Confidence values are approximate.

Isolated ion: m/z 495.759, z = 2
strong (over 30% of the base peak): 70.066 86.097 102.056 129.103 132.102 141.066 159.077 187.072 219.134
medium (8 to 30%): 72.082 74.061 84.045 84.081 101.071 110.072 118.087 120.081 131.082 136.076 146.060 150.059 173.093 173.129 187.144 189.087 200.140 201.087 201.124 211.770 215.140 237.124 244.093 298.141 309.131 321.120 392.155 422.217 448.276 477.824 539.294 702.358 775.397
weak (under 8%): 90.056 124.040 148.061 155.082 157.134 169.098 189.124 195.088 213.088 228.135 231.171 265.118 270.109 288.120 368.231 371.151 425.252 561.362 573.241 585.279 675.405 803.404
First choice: GEENLKTSI, very strong
Modified residues: none | Chemical formula: C41H71N11O17 | Species: Homo sapiens | Residues the ladder does not order: G1-E2, K6-T7
Marked peaks: 74.061 Imm-T | 84.045 Imm-E-H2O | 84.081 Imm-K-NH3 | 86.097 Imm-L/I | 102.056 Imm-E | 132.102 y1 | 159.077 a2 | 187.072 b2 | 201.124 y2-H2O | 219.134 y2 | 288.120 a3 | 448.276 y4 | 561.362 y5 | 675.405 y6

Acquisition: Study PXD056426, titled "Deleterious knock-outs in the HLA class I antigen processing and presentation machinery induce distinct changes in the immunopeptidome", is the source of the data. The sample was taken from Homo sapiens. Sample conditions: strain: HAP1; material: cultured cells; extract: HLA class I immunopeptides (W6/32 immunoprecipitation). The workflow contained no protease digestion step. Run on Q Exactive HF, fragmented with HCD.